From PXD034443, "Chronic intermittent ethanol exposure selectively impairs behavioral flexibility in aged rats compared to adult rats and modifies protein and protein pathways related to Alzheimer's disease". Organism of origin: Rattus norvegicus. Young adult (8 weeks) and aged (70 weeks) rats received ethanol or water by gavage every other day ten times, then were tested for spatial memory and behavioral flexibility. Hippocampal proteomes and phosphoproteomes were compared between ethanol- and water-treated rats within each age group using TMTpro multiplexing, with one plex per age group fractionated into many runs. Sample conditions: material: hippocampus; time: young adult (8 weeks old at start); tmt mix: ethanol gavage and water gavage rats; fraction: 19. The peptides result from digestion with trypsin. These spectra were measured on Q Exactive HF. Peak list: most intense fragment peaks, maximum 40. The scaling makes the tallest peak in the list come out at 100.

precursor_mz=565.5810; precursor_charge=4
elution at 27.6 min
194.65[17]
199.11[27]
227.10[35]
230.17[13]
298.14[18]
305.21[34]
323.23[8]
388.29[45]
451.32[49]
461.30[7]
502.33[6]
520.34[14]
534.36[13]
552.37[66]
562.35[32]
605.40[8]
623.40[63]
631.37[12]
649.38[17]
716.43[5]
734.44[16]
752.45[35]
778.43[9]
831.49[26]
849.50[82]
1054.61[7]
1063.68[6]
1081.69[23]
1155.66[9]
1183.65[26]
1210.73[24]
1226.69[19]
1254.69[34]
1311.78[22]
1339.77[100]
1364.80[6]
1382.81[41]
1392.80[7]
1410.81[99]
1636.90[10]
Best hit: K[TMTpro]ESK[TMTpro]EEAPEATK[TMTpro]
Assignment confidence: high
Runners-up: [TMTpro]-KESK[TMTpro]EEAPEATK[TMTpro] (very low)
The site of the modification is ambiguous.
Modifications: a TMTpro tag on K1, a TMTpro tag on K4 and a TMTpro tag on K12 | Molecular formula: C80[13C]21H170N18[15N]6O32 | Error: +0.4 ppm | Share of listed intensity explained: 82% | Bond coverage: 10 of 11 | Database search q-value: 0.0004 | Source protein: Microtubule-associated protein 1B (Map1b, P15205) | Protein's organism: Rattus norvegicus | Neutral mass: 2258.295 Da | Order not shown by the fragments: K1-E2
Matched peaks (first sequence):
451.32: y1
552.37: y2
623.40: y3
752.45: y4
849.50: y5
562.35: b2
649.38: b3
1081.69: b4
1210.73: b5
1339.77: b6
1410.81: b7
1636.90: b9
605.40: y3-H2O
734.44: y4-H2O
831.49: y5-H2O
631.37: b3-H2O
1063.68: b4-H2O
1392.80: b7-H2O
534.36: a2
1311.78: a6
1382.81: a7
199.11: int. PE-CO
227.10: int. PE
298.14: int. EAP
502.33: int. SK[TMTpro]-H2O
520.34: int. SK[TMTpro]
778.43: int. ESK[TMTpro]E
305.21: tag ion